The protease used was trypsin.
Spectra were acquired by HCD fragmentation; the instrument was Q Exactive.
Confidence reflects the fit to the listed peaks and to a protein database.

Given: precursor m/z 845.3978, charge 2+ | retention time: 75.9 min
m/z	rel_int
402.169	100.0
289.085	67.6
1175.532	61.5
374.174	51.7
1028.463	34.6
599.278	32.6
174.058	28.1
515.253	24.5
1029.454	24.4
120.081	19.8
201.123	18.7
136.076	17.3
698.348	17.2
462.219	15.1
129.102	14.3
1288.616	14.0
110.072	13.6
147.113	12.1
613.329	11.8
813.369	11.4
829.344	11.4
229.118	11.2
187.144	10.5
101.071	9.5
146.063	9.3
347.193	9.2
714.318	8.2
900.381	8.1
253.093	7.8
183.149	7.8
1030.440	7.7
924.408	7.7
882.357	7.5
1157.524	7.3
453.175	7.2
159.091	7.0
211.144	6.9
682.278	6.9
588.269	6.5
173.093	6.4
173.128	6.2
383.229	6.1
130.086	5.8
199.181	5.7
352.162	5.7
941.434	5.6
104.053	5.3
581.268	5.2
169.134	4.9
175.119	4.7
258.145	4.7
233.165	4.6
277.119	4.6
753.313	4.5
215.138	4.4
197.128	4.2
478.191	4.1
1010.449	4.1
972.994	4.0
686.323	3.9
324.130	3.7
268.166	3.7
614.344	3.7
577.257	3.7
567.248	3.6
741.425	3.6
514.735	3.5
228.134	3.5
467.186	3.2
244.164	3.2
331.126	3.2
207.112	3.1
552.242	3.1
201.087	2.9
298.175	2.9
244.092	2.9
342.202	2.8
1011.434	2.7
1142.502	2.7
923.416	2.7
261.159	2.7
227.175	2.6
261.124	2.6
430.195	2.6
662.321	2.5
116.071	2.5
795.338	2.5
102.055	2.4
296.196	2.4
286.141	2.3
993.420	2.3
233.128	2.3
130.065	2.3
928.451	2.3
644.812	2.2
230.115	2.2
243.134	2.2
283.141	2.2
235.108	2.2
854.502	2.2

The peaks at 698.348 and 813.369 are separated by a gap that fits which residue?
That is a gap of 115.021, so it matches aspartate (D) (residue mass 115.027).

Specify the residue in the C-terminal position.
Lysine, symbol K.

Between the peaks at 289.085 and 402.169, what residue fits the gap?
The two peaks differ by 113.084; this matches leucine or isoleucine (L/I), residue mass 113.084.

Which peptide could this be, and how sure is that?
(+42.01)-MDLIFSQDVHDAEK (90%)

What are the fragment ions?
101.071: Imm-Q; 102.055: Imm-E; 104.053: Imm-M; 110.072: Imm-H; 120.081: Imm-F; 129.102: y_1-H2O; 130.086: y_1-NH3; 146.063: a_1; 147.113: y_1; 173.093: internal AE-CO; 174.058: b_1; 199.181: internal LI-CO; 201.087: internal AE; 201.123: internal DL-CO; 207.112: internal FS-CO; 227.175: internal LI; 229.118: internal DL; 233.165: internal IF-CO; 235.108: internal FS; 244.092: internal QD; 253.093: internal HD; 258.145: y_2-H2O; 261.159: internal IF; 289.085: b_2; 324.130: internal HDA; 331.126: internal SQD; 342.202: internal DLI; 347.193: y_3; 352.162: internal DVH; 374.174: a_3; 402.169: b_3; 430.195: internal SQDV; 453.175: internal HDAE; 462.219: y_4; 467.186: internal DVHD; 478.191: internal FSQD; 514.735: y_9++; 515.253: b_4; 581.268: y_5-H2O; 588.269: y_10++; 599.278: y_5; 644.812: y_11++; 662.321: b_5; 698.348: y_6; 813.369: y_7; 923.416: y_8-H2O; 924.408: y_8-NH3; 941.434: y_8; 1010.449: y_9-H2O; 1011.434: y_9-NH3; 1028.463: y_9; 1157.524: y_10-H2O; 1175.532: y_10; 1288.616: y_11

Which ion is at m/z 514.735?
m/z 514.735 represents y_9++, namely the last 9 residues (SQDVHDAEK), charge 2+.

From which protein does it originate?
Uncharacterized protein, isoform A (Dmel\CG7692, Q9VVF8), residues 1 to 14 (shared; other genes: 1).

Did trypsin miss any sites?
No missed cleavages.